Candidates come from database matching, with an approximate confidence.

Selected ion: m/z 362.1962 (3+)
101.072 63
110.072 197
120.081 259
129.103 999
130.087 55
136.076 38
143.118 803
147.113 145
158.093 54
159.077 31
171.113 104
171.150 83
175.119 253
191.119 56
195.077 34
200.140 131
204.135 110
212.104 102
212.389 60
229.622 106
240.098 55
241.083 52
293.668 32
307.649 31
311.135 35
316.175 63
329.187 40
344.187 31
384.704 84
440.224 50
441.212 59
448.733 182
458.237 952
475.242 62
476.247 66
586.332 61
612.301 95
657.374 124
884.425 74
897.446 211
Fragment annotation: [(175.119, "y1 +R"), (458.237, "y4 +PGE"), (229.622, "y4 2+"), (586.332, "y5 +K"), (293.668, "y5 2+"), (657.374, "y6 +A"), (329.187, "y6 2+"), (171.113, "b2 +GL"), (158.093, "y1-NH3"), (440.224, "y4-H2O"), (441.212, "y4-NH3"), (384.704, "y7-H2O 2+"), (897.446, "y8-NH3"), (448.733, "y8-H2O 2+"), (143.118, "a2"), (200.140, "int. AK"), (101.072, "imm. Q")]
Leading candidate: GLQEAKPGER
Reliability: 0.99
Error: -0.5 ppm
Taxon: Bacillus subtilis
Observed mass: 1083.567 Da
Order not fixed by the main ion series: G1-L2, Q3-E4, P7-E9

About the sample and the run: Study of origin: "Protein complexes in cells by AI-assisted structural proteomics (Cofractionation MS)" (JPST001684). The biological source of the sample is Bacillus subtilis subsp. subtilis str. 168. The sample: strain: 168. Cleavage enzyme: trypsin. MS used: Q Exactive.